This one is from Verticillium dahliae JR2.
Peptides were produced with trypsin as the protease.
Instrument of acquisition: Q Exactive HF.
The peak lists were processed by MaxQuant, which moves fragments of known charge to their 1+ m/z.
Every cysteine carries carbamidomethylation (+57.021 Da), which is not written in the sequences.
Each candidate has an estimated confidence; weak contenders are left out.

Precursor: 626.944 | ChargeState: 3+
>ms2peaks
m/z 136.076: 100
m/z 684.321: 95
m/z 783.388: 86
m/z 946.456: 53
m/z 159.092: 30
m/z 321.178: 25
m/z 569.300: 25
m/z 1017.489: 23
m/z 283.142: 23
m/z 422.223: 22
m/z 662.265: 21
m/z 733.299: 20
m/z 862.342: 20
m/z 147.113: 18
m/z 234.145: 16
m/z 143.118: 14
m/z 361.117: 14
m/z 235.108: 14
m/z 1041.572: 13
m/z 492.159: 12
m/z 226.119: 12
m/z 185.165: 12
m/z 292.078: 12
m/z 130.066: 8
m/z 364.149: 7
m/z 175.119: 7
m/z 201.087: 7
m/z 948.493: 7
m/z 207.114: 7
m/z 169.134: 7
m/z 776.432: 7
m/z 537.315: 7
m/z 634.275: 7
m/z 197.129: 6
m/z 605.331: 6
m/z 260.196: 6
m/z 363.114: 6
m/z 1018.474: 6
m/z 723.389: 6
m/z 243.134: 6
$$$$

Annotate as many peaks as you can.
147.113 y1 +K, 234.145 y2 +S, 321.178 y3 +S, 422.223 y4 +T, 569.300 y5 +F, 684.321 y6 +D, 783.388 y7 +V, 946.456 y8 +Y, 1017.489 y9 +A, 292.078 b2 +MC, 363.114 b3 +A, 492.159 b4 +E, 662.265 b6 +LG, 733.299 b7 +A, 862.342 b8 +E, 201.087 int AE, 207.114 int AY-CO, 235.108 int AY, 243.134 int EL, 361.117 int CAE, 364.149 int EAY, 136.076 imm. Y

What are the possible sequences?
MCAELGAEAYVDFTSSK - confident

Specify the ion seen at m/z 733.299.
m/z 733.299 is due to b7, that is, the first 7 residues (MCAELGA), charge 1+.

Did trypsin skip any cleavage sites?
None were missed.

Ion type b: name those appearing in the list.
b2, b3, b4, b6, b7 and b8.